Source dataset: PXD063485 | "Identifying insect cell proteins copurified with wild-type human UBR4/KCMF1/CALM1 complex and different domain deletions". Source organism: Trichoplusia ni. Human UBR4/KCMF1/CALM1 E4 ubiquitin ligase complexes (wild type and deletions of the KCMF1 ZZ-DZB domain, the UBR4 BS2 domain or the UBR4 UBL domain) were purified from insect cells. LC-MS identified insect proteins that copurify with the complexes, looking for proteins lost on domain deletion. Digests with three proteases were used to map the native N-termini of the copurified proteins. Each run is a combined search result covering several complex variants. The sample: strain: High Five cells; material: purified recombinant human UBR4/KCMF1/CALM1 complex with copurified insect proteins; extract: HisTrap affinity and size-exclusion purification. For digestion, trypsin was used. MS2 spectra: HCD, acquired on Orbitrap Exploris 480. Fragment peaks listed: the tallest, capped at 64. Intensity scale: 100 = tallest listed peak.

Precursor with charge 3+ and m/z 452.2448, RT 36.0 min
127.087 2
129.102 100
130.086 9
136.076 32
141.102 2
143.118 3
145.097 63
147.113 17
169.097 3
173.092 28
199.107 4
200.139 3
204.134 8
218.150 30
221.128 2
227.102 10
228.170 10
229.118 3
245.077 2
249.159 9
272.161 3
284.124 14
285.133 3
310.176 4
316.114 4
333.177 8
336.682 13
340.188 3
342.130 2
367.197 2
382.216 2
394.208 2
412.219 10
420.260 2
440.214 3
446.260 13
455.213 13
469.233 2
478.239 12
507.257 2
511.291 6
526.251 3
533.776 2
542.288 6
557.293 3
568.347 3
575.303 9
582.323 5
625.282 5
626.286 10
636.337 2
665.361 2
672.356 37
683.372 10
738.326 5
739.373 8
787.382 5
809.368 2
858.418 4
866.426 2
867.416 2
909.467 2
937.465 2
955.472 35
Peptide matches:
1) TAVKPADPELDAK (99%)
Chemical formula: C59H99N15O21; Error: -1.1 ppm; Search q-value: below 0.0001; Protein: Dynactin subunit 2 isoform X1 (LOC113502115, A0A7E5WGN2); Protein's organism: Trichoplusia ni; Measured neutral mass: 1353.713 Da
Assigned peaks: 129.102 [y1-H2O+] | 130.086 [y1-NH3+] | 141.102 [PA-CO internal] | 145.097 [a2+] | 147.113 [y1+] | 169.097 [PA internal] | 173.092 [b2+] | 199.107 [PE-CO internal] | 200.139 [y2-H2O+] | 218.150 [y2+] | 227.102 [PE internal] | 228.170 [VK internal] | 229.118 [LD internal] | 249.159 [b5++] | 272.161 [b3+] | 284.124 [PAD internal] | 333.177 [y3+] | 336.682 [y6++] | 340.188 [PEL internal] | 342.130 [DPE internal] | 412.219 [KPAD internal] | 446.260 [y4+] | 455.213 [DPEL internal] | 469.233 [y9-H2O++] | 478.239 [y9++] | 526.251 [PELDA internal] | 533.776 [y10-NH3++] | 542.288 [y10++] | 557.293 [y5-H2O+] | 568.347 [b6+] | 575.303 [y5+] | 665.361 [b7-H2O+] | 672.356 [y6+] | 683.372 [b7+] | 787.382 [y7+] | 858.418 [y8+] | 909.467 [b9+] | 937.465 [y9-H2O+] | 955.472 [y9+]